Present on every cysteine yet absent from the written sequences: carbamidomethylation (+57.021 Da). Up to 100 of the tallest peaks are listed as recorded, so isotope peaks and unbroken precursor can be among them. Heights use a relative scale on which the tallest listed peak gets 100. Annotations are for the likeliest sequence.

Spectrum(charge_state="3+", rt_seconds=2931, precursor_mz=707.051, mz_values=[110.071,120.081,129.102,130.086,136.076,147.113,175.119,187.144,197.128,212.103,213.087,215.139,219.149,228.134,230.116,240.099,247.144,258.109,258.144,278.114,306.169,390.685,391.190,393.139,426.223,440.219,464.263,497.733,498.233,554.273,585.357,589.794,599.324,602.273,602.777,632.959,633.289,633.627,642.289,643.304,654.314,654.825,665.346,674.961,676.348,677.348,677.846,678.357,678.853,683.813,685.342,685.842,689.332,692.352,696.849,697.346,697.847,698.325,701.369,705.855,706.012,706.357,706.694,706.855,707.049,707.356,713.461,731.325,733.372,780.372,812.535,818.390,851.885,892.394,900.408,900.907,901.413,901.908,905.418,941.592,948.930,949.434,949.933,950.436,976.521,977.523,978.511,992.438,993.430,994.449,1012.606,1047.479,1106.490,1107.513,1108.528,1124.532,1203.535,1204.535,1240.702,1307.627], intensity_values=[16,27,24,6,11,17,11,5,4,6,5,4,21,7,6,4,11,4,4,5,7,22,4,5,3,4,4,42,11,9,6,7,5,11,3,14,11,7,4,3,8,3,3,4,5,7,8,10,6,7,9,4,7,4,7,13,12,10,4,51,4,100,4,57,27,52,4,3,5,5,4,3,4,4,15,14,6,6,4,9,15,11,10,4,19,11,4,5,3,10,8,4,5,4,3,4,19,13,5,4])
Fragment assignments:
| m/z | ion |
|---|---|
| 110.071 | Imm-H |
| 129.102 | y1-H2O |
| 130.086 | y1-NH3 |
| 147.113 | y1 |
| 258.144 | y2-H2O |
| 390.685 | b6 2+ |
| 391.190 | b6 2+ isotope |
| 440.219 | b7 2+ |
| 497.733 | b8 2+ |
| 498.233 | b8 2+ isotope |
| 554.273 | b9 2+ |
| 585.357 | y5 |
| 589.794 | b10 2+ |
| 654.314 | b11 2+ |
| 665.346 | b5 |
| 701.369 | p-NH3 3+ |
| 707.049 | p 3+ |
| 713.461 | y6 |
| 780.372 | b6 |
| 812.535 | y7 |
| 978.511 | b17-NH3 2+ |
| 994.449 | b8 |
| 1012.606 | y9 |
| 1240.702 | y11 |
| 1307.627 | b11 |
Candidate peptides:
  (+42.01)-SRELHDVDLAEVKPLVEK [99%]
Mods: acetylation on the N-terminus
Molecular formula: C93H155N25O31
Monoisotopic mass: 2118.1321 Da
Bond coverage: 10 of 17
Protein's organism: Mus musculus
Measured neutral mass: 2118.131 Da
Order not shown by the fragments: S1-H5, P14-E17
Probably mixed in: FVINYDYPNSSEDYVHR (3+, m/z 706.66): y1 175.119, b2 247.144, y5 689.332, y8 992.438, y9 1106.490, y10 1203.535

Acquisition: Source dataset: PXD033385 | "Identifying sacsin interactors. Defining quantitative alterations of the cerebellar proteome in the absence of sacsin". Organisms in this study: Homo sapiens and Mus musculus. Experimental condition: strain: C57BL/6; material: cerebellum; genotype: wild type; extract: whole tissue lysate (8 M urea); method: Orbitrap Exploris 480. The proteins had been digested by trypsin. MS2 fragmentation method: HCD.